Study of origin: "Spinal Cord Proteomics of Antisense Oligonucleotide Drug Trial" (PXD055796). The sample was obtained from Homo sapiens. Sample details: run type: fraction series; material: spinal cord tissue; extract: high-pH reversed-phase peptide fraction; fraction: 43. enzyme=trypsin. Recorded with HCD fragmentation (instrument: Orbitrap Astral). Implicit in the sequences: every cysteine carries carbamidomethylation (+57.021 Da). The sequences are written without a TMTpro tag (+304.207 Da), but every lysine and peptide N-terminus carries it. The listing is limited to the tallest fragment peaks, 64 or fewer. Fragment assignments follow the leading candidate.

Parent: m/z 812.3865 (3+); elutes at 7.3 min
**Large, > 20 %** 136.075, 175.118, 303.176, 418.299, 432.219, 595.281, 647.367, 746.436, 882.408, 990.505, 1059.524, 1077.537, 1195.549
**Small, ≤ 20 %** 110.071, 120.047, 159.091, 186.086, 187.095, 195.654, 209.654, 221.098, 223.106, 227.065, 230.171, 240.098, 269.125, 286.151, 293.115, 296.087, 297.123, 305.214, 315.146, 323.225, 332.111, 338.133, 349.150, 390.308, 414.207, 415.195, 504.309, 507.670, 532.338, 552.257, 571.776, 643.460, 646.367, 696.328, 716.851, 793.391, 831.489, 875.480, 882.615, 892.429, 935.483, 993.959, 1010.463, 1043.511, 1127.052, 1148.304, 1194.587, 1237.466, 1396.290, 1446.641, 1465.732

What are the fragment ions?
y1 +R at 175.118, y2 +Q at 303.176, y3 +E at 432.219, y4 +Y at 595.281, y5 +T at 696.328, y6 +W at 882.408, y7 +Q at 1010.463, y9 +GQ at 1195.549, b1 +I at 418.299, b2 +N at 532.338, b3 +D at 647.367, b4 +V at 746.436, b5 +E at 875.480, b6 +D at 990.505, b7 +S at 1077.537, y2-NH3 at 286.151, y3-H2O at 414.207, y3-NH3 at 415.195, b7-H2O at 1059.524, a1 at 390.308, internal-GQ at 186.086, internal-YE at 293.115, internal-QW at 315.146, internal-YGQ at 349.150, immonium Y at 136.075, immonium W at 159.091, cleaved tag at 305.214

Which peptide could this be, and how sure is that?
INDVEDSYGQQWTYEQR
Certainty: 0.99
Alternative assignments: -

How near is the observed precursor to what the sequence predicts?
Calculated m/z 812.3860 implies an error of +0.6 ppm.

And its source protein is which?
Sodium/potassium-transporting ATPase subunit alpha-1 (ATP1A1, P05023), residues 895 to 911.

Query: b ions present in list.
b1, b2, b3, b4, b5, b6 and b7.

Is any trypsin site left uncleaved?
No site was missed.